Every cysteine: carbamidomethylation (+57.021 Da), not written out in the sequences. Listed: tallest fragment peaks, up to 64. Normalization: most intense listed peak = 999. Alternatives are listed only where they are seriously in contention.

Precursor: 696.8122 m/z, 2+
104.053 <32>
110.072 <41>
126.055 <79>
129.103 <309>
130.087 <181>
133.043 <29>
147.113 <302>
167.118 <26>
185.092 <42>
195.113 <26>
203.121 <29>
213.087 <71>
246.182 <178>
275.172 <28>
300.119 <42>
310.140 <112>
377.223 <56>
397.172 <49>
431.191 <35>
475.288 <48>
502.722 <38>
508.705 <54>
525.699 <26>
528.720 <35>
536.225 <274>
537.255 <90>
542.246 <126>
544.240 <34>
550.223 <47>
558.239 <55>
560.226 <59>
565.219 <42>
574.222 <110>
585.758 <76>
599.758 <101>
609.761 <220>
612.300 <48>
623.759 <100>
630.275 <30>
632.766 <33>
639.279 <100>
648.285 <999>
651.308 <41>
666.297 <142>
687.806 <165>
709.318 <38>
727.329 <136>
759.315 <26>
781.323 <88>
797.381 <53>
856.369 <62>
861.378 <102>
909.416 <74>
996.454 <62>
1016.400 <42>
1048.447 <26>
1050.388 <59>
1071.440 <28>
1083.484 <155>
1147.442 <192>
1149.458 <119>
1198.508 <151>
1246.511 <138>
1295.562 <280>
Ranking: {"PPDSSKDECMVK": "99%"}
Formula: C56H93N15O22S2
Calculated mass: 1391.6061 Da
Precursor error: +2.7 ppm
Explained intensity: 76%
Backbone bonds with an ion: 11 of 11
Species: Bos taurus
Order not fixed by the main ion series: none
Labelled peaks:
| m/z | ion |
|---|---|
| 104.05 | imm M |
| 129.10 | y1-H2O |
| 130.09 | y1-NH3 |
| 133.04 | imm C(cam) |
| 147.11 | y1 |
| 167.12 | a2 |
| 185.09 | int PD-CO |
| 195.11 | b2 |
| 213.09 | int PD |
| 246.18 | y2 |
| 300.12 | int PDS |
| 310.14 | b3 |
| 377.22 | y3 |
| 397.17 | b4 |
| 508.71 | b9 2+ |
| 537.26 | y4 |
| 542.25 | y9 2+ |
| 565.22 | b10-H2O 2+ |
| 574.22 | b10 2+ |
| 599.76 | y10 2+ |
| 612.30 | b6 |
| 623.76 | b11 2+ |
| 630.28 | int PDSSKD |
| 639.28 | y11-H2O 2+ |
| 648.29 | y11 2+ |
| 666.30 | y5 |
| 687.81 | precursor-H2O 2+ |
| 709.32 | b7-H2O |
| 727.33 | b7 |
| 781.32 | y6 |
| 856.37 | b8 |
| 909.42 | y7 |
| 996.45 | y8 |
| 1016.40 | b9 |
| 1083.48 | y9 |
| 1147.44 | b10 |
| 1198.51 | y10 |
| 1246.51 | b11 |
| 1295.56 | y11 |

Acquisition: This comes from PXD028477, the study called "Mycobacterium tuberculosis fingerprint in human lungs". Species in the dataset: Homo sapiens and Mycobacterium tuberculosis H37Rv. The sample: material: exhaled breath condensate; extract: total protein, trypsin digest. The proteins had been digested by trypsin. MS/MS acquired on Q Exactive HF-X.